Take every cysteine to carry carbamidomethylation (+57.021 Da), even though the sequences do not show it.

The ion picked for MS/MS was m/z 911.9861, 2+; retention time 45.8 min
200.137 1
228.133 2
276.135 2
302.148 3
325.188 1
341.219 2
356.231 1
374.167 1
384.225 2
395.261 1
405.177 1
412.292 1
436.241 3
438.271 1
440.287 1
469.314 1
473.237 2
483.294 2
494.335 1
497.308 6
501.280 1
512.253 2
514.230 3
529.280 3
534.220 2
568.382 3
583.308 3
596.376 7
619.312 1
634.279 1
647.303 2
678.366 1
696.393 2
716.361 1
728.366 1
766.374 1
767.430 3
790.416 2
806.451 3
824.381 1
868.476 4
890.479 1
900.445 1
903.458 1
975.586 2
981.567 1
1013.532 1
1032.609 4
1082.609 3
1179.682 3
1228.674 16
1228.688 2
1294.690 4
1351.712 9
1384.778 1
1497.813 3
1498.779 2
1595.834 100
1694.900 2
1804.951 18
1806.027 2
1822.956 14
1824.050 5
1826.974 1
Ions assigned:
436.241 → y4
583.308 → y5
696.393 → y6
767.430 → y7
868.476 → y8
981.567 → y9
1082.609 → y10
1294.690 → y12
1351.712 → y13
1498.779 → y14
1595.834 → y15
1694.900 → y16
228.133 → b2
325.188 → b3
529.280 → b5
512.253 → b5-NH3
200.137 → a2
501.280 → a5
1822.956 → precursor
302.148 → int. PFG
514.230 → int. PFGPD
Top candidate: QVPFGPDTLTALFSTTK - high
PTMs: none
Calculated mass: 1821.9513 Da
Precursor error: +3.5 ppm
Backbone bonds with an ion: 12 of 16
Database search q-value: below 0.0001
From protein: Beta-lactamase class C family protein (CCNA_00255, A0A0H3C4U3)
Position in protein: 55-71
Measured neutral mass: 1821.958 Da
Order not shown by the fragments: P6-D7, S14-K17

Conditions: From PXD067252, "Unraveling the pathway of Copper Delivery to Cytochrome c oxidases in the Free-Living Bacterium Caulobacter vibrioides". Taxonomy: Caulobacter vibrioides NA1000. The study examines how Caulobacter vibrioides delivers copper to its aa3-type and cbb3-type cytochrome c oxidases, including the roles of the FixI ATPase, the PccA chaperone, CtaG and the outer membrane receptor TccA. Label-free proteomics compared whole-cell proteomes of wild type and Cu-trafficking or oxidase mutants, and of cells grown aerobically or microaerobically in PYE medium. The sample: strain: NA1000; material: whole cells. The digesting enzyme was trypsin. Data were collected on timsTOF Pro.